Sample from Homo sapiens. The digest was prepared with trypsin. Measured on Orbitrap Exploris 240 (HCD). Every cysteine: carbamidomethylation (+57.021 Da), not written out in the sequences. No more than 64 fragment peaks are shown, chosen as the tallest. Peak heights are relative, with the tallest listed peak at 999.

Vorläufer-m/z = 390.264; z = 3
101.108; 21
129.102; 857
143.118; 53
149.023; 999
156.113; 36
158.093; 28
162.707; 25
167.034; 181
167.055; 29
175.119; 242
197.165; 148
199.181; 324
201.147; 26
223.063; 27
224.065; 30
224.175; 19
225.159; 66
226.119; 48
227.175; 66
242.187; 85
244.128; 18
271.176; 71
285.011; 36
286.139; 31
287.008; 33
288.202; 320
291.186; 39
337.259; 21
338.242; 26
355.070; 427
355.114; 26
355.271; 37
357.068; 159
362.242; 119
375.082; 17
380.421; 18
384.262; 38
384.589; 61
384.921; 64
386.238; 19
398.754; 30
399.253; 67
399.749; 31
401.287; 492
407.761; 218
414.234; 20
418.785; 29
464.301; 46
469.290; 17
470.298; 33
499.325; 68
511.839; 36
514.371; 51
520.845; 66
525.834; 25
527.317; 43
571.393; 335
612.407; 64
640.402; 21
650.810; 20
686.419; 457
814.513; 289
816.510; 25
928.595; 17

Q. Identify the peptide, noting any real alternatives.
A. KLIKDGLIIR
Est. probability: 99%

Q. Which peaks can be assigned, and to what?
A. 101.108 is a1, 158.093 is y1-NH3, 175.119 is y1, 199.181 is int. LI-CO, 201.147 is y3 2+, 224.175 is b2-H2O, 225.159 is b2-NH3, 227.175 is int. LI, 242.187 is b2, 244.128 is int. KD, 271.176 is y2-NH3, 286.139 is int. DGL, 288.202 is y2, 291.186 is b5-NH3 2+, 337.259 is b3-H2O, 338.242 is b3-NH3, 355.271 is b3, 384.262 is prec-H2O 3+, 384.589 is prec-NH3 3+, 384.921 is prec-NH3 3+ isotope, 398.754 is y7-H2O 2+, 401.287 is y3, 407.761 is y7 2+, 414.234 is int. IKDG, 464.301 is y8 2+, 470.298 is int. LIKD, 511.839 is y9-H2O 2+, 514.371 is y4, 520.845 is y9 2+, 571.393 is y5, 686.419 is y6, 814.513 is y7

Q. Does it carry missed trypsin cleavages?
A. Total missed: 2 (after K1 and K4).